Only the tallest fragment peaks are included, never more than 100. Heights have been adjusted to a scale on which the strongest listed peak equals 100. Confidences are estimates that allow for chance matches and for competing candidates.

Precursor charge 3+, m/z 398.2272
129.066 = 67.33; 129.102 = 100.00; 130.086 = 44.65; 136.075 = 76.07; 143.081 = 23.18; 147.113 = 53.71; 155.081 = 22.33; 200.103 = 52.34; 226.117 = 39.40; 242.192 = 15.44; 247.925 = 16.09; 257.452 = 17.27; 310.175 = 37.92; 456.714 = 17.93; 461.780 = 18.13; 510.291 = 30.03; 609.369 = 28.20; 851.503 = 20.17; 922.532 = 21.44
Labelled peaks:
m/z 129.102: y1-18
m/z 136.075: immonium Y
m/z 129.066: b2
m/z 147.113: y1
m/z 200.103: b3
m/z 130.086: y1-17
m/z 310.175: y2
m/z 510.291: y4
m/z 609.369: y5
m/z 143.081: int(AA)
m/z 922.532: y8
m/z 851.503: y7
m/z 461.780: y8^2+
Potential peptides:
* AGAAANKVSLYK (very strong, 99%)
Formula: C53H89N15O16
Mass error: -1.2 ppm
Cleavages seen: 8 of 11
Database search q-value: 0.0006
Residues whose order the peaks leave open: A1-G2, N6-K7, S9-L10

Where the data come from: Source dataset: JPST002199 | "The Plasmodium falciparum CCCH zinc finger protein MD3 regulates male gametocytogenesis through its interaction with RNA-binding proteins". The digest was prepared with trypsin. MS/MS fragmentation: HCD.